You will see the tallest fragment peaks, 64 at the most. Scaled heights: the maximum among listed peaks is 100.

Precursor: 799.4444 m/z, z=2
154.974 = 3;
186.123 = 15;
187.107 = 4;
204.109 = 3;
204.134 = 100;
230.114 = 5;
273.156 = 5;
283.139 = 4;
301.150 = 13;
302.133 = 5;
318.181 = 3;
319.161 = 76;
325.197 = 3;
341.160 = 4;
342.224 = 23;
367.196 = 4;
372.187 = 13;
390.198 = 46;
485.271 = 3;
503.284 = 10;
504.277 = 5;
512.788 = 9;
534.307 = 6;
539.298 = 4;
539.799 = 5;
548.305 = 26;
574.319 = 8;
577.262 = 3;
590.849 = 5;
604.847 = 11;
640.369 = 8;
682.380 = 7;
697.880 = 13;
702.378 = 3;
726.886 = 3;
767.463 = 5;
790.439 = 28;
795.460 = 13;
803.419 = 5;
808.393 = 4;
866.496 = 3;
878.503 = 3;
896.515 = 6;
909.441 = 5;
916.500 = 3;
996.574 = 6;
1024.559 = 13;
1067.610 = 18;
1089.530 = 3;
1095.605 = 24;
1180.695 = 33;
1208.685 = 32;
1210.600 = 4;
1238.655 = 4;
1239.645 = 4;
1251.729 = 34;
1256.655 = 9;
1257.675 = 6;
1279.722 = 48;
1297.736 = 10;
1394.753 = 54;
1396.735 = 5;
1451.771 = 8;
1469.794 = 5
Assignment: GKRPGWLTQALAN(deam)GK (firm, 99%)
Modifications: deamidation on N13 | Calculated mass: 1596.8736 Da | Precursor error: +0.4 ppm | Share of listed intensity explained: 90% | Protein: Histone-like nucleoid-structuring protein HNS-like: transcriptional regulator (stpA, Q1LH27) | Taxon: Cupriavidus metallidurans | Measured neutral mass: 1596.874 Da | Order not fixed by the main ion series: G1-K2, P4-W6
Matched peaks: y2 +GK at 204.134, y3 +N(deam) at 319.161, y4 +A at 390.198, y5 +L at 503.284, y6 +A at 574.319, y7 +Q at 702.378, y8 +T at 803.419, y9 +L at 916.500, y12 +PGW at 1256.655, b2 +GK at 186.123, b3 +R at 342.224, b6 +PGW at 682.380, b7 +L at 795.460, b8 +T at 896.515, b9 +Q at 1024.559, b9++ at 512.788, b10 +A at 1095.605, b10++ at 548.305, b11 +L at 1208.685, b11++ at 604.847, b12 +A at 1279.722, b12++ at 640.369, b13 +N(deam) at 1394.753, b13++ at 697.880, b14 +G at 1451.771, y2-NH3 at 187.107, y3-H2O at 301.150, y3-NH3 at 302.133, y4-H2O at 372.187, y12-H2O at 1238.655, y12-NH3 at 1239.645, b3-NH3 at 325.197, b8-H2O at 878.503, b9-NH3++ at 504.277, b10-H2O++ at 539.298, a7 at 767.463, a9 at 996.574, a10 at 1067.610, a11 at 1180.695, a12 at 1251.729, precursor-H2O++ at 790.439, internal TQ at 230.114, internal PGW at 341.160, b10-H2O++ isotope at 539.799

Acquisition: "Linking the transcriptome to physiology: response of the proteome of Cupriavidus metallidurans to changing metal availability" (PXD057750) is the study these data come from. Organism: Cupriavidus metallidurans CH34. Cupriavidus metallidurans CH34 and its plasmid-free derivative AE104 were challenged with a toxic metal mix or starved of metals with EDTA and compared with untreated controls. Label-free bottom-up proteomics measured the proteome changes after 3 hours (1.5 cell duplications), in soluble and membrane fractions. Proteins were subjected to digestion with trypsin. Precursors were fragmented using HCD; instrument: Orbitrap Exploris 480.